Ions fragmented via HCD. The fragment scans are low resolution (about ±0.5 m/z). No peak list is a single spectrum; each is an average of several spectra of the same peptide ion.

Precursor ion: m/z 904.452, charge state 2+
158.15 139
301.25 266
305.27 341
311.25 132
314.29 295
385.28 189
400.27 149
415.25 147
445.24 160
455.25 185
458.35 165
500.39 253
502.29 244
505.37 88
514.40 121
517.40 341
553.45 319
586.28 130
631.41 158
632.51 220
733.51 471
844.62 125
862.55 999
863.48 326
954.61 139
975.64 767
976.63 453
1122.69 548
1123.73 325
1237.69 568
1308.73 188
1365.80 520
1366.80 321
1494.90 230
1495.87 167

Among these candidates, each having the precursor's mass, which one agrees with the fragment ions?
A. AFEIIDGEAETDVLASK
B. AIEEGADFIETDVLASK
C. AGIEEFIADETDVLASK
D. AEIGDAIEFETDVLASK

Select B (AIEEGADFIETDVLASK). Matched b and y ions: 5 for A, 13 for B, 7 for C and 8 for D.

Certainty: 99%
Annotated peaks:
m/z 305.27: y3+
m/z 314.29: b3+
m/z 400.27: y4-H2O+
m/z 415.25: a4+
m/z 500.39: b5+ or y5-NH3+
m/z 517.40: y5+
m/z 553.45: b6-H2O+
m/z 632.51: y6+
m/z 733.51: y7+
m/z 844.62: y8-H2O+
m/z 862.55: y8+
m/z 863.48: y8+ iso1
m/z 975.64: y9+
m/z 976.63: y9+ iso1
m/z 1122.69: y10+
m/z 1123.73: y10+ iso1
m/z 1237.69: y11+
m/z 1308.73: y12+
m/z 1365.80: y13+
m/z 1366.80: y13+ iso1
m/z 1494.90: y14+
m/z 1495.87: y14+ iso1